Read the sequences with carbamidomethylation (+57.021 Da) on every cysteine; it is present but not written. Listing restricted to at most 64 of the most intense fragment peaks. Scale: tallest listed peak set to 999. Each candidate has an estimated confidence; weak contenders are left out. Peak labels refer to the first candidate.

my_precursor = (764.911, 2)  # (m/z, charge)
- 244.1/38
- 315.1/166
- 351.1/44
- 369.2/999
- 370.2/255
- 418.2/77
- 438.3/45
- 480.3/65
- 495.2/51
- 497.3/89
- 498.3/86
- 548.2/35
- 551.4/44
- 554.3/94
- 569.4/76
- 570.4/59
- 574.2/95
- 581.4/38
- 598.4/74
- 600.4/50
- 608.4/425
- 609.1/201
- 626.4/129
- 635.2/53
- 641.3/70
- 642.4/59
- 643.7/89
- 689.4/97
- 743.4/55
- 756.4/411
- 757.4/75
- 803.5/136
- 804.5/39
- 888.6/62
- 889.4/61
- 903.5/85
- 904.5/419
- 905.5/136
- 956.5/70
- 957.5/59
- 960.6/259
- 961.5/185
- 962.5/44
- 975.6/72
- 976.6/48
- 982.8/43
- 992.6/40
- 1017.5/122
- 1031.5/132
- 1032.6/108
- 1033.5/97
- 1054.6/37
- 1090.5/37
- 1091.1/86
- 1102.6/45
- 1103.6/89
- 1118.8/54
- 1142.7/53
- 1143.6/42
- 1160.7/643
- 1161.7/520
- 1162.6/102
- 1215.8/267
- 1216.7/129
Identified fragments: y3 369.2 | y4 497.3 | y5 554.3 | y6 641.3 | y7 756.4 | y8 903.5 | y9 960.6 | y10 1031.5 | y11 1102.6 | y12 1215.8 | b6 569.4 | b7 626.4 | b9 888.6 | b10 975.6 | b12 1160.7 | b6-H2O 551.4 | b12-H2O 1142.7 | y12²⁺ or b7-H2O 608.4 | y3 iso1 370.2 | y7 iso1 757.4 | y9 iso1 961.5 | b10 iso1 976.6 | b12 iso1 1161.7 | y12 iso1 1216.7
Putative peptide: ITVIAAGFDSGQPPR, 99%
Elemental formula: C68H109N19O21
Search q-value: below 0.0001
Source protein: Cell division protein FtsZ (ftsZ, A0A9X5R4T2)
Protein positions: 308-322
Species: Cutibacterium granulosum
Residues the ladder does not order: I1-V3, P13-R15

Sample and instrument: The biological source of the sample is Cutibacterium granulosum DSM 20700. The protease here was trypsin. Instrument: Orbitrap Fusion Lumos; fragmentation: CID. Fragments were measured at unit resolution, so match them within 0.5 m/z.